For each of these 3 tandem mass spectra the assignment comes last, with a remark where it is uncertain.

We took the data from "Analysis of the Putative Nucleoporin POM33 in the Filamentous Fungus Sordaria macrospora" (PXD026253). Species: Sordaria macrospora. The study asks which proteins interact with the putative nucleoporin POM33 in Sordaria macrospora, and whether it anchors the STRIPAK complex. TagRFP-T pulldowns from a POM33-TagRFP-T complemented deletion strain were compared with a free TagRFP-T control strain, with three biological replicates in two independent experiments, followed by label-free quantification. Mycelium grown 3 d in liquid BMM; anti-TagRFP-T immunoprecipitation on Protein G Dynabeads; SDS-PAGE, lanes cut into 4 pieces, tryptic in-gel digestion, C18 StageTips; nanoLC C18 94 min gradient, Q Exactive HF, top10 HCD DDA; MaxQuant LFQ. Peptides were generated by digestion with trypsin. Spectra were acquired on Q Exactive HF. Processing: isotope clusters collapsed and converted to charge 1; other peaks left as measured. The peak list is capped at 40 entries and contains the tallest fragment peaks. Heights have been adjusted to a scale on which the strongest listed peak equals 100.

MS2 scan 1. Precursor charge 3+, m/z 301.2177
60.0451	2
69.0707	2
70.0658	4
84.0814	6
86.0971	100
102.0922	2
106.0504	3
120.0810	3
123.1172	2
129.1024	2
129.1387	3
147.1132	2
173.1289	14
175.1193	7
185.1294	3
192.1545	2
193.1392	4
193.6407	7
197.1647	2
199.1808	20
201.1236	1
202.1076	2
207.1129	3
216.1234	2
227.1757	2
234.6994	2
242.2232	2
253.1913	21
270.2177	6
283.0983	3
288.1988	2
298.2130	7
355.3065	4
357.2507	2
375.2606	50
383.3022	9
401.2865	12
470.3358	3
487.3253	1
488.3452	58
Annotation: no assignments
ID: not identified

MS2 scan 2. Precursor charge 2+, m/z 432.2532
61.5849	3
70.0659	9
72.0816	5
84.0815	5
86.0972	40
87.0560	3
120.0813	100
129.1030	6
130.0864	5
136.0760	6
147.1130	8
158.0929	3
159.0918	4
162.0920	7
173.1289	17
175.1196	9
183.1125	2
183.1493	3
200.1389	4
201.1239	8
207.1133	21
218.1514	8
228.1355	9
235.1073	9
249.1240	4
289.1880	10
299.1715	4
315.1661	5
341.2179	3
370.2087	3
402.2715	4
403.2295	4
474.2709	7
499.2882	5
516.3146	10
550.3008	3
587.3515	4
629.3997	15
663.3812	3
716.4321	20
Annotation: imm(K-NH3) at 84.0815 | imm(L/I) at 86.0972 | imm(N) at 87.0560 | imm(F) at 120.0813 | y1-H2O at 129.1030 | y1-NH3 at 130.0864 | y1 at 147.1130 | y2-H2O at 200.1389 | y2-NH3 at 201.1239 | a2 at 207.1133 | y2 at 218.1514 | int. LN at 228.1355 | b2 at 235.1073 | y3 at 289.1880 | int. NLA at 299.1715 | int. SLN at 315.1661 | int. LNL at 341.2179 | int. NLAA at 370.2087 | y4 at 402.2715 | y5-NH3 at 499.2882 | y5 at 516.3146 | y6 at 629.3997 | y7 at 716.4321
ID: FSLNLAAK (near certain)

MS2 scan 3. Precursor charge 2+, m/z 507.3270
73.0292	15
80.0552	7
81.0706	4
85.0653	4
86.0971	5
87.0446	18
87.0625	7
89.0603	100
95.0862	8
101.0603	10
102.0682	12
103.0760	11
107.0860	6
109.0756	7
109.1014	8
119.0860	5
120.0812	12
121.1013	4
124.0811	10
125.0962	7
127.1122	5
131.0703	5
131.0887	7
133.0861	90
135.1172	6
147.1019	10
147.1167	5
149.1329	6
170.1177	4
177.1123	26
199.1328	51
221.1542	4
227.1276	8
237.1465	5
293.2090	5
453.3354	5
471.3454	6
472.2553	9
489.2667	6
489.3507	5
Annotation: no assignments
ID: unknown